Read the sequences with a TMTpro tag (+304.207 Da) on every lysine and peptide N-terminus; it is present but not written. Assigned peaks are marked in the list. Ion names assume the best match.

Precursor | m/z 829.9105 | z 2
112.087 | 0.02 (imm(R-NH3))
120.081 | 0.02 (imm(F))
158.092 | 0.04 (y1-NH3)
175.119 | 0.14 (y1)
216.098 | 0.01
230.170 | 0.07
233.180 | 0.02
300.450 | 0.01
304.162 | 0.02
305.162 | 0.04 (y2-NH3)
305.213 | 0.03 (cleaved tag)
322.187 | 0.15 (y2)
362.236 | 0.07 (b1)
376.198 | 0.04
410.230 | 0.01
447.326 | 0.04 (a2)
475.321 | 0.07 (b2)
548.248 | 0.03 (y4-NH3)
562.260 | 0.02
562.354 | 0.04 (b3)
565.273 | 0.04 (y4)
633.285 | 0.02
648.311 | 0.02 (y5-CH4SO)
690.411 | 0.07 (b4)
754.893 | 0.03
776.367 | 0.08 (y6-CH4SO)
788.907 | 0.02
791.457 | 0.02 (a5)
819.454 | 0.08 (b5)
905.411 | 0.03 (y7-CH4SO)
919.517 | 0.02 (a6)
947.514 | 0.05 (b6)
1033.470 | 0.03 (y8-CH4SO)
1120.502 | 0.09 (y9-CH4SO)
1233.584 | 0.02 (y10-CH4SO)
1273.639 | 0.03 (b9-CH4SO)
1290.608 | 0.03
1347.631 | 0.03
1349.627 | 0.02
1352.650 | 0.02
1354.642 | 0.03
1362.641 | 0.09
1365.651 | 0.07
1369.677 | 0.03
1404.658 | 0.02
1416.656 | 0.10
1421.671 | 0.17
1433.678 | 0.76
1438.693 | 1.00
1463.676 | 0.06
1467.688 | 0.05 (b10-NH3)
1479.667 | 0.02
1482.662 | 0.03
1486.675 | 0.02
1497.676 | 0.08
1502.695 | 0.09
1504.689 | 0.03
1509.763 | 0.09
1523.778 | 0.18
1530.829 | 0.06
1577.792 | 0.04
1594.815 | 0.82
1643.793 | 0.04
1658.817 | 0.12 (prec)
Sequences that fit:
1) GISQEQM(ox)NEFR: 99%
PTMs: oxidation on M7; Calculated mass: 1657.8055 Da; Matched intensity: 25%; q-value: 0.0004; From protein: Alpha-actinin-1 (ACTN1, P12814); Position in protein: 742-752; Observed mass: 1657.806 Da; Residues whose order the peaks leave open: N8-E9

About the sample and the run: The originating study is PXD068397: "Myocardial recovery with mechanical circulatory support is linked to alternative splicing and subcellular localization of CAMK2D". This one is from Homo sapiens. Proteins were digested with trypsin. Data acquired on Q Exactive HF-X. Fragments with a clear isotope pattern were recalculated as singly charged ions.